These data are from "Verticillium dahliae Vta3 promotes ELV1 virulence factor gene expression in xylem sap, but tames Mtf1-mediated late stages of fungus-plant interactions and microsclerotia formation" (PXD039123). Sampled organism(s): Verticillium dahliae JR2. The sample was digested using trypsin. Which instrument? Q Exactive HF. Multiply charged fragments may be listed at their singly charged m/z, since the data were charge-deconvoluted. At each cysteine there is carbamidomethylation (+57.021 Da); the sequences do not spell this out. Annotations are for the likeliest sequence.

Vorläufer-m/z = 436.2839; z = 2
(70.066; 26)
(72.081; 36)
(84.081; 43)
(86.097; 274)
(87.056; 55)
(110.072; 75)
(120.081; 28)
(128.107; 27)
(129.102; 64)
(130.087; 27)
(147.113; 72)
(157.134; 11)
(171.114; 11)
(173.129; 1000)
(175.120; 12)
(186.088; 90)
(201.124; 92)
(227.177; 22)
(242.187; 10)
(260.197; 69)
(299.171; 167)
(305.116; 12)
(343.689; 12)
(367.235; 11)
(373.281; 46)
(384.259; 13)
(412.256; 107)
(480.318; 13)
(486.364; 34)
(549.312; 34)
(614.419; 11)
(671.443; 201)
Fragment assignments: 147.113: y1+ +K; 260.197: y2+ +L; 373.281: y3+ +L; 486.364: y4+ +I; 614.419: y5+ +Q; 671.443: y6+ +G; 201.124: b2+ +SL; 129.102: y1-H2O+; 130.087: y1-NH3+; 242.187: y2-H2O+; 173.129: a2+; 171.114: int(LG); 186.088: int(GQ); 227.177: int(IL); 299.171: int(LGQ); 412.256: int(LGQI); 84.081: Imm-K-NH3; 86.097: Imm-L/I
Hits:
  SLGQILLK, very strong, 99%
Error: -0.7 ppm; Cleavages seen: 6 of 7; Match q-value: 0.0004; From protein: Small nuclear ribonucleoprotein E (VDGE_00399, A0A366NRC7); Species: Verticillium dahliae; Observed mass: 870.553 Da; Order taken from the database: S1-L2